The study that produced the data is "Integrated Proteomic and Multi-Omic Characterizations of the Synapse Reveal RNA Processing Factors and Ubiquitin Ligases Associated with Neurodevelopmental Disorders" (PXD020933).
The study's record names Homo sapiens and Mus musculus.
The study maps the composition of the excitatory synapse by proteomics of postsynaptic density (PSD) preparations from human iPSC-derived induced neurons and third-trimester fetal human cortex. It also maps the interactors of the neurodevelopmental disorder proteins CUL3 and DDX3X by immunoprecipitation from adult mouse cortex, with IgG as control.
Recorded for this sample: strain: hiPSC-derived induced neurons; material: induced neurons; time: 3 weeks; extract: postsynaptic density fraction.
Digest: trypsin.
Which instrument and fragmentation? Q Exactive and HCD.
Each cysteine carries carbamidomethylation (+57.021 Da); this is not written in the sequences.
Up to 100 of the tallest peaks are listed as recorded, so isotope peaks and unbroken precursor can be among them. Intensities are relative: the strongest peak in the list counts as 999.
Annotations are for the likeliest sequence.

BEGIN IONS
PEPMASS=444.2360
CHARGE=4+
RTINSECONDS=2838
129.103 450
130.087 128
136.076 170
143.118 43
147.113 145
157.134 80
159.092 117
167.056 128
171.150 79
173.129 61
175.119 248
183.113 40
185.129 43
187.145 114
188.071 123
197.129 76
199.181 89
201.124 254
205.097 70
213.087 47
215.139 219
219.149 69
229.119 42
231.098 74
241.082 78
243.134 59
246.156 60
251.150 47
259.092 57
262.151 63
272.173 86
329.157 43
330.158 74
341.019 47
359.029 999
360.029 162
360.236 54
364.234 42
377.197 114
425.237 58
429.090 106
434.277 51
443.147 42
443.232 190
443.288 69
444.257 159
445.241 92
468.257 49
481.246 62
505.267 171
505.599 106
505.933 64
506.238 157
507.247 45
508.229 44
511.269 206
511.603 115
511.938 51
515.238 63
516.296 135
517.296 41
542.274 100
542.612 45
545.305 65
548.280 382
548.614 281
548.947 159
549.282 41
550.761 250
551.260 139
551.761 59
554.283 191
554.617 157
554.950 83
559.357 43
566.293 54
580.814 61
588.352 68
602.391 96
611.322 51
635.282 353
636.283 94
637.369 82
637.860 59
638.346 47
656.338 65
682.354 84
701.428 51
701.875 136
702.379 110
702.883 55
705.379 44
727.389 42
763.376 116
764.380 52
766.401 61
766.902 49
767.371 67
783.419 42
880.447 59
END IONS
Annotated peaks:
* 175.119 = y_1
* 246.156 = y_2
* 377.197 = y_3
* 506.238 = y_4
* 635.282 = y_5
* 763.376 = y_6
* 580.814 = y_9 2+
* 425.237 = y_10 3+
* 701.875 = y_11 2+
* 468.257 = y_11 3+
* 766.401 = y_12 2+
* 511.269 = y_12 3+
* 554.283 = y_13 3+
* 243.134 = b_2
* 880.447 = b_7-H2O
* 215.139 = a_2
* 511.603 = y_12 3+ iso1
* 511.938 = y_12 3+ iso2
* 554.617 = y_13 3+ iso1
* 554.950 = y_13 3+ iso2
* 636.283 = y_5 iso1
* 702.379 = y_11 2+ iso1
* 702.883 = y_11 2+ iso2
* 764.380 = y_6 iso1
* 766.902 = y_12 2+ iso1
Top hit: LEEELRQLKEEMAR (0.99)
PTMs: none | Formula: C74H128N22O26S | Precursor error: +3.3 ppm | Intensity explained: 27% | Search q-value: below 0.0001 | Measured neutral mass: 1772.915 Da | Order taken from the database: R6-L8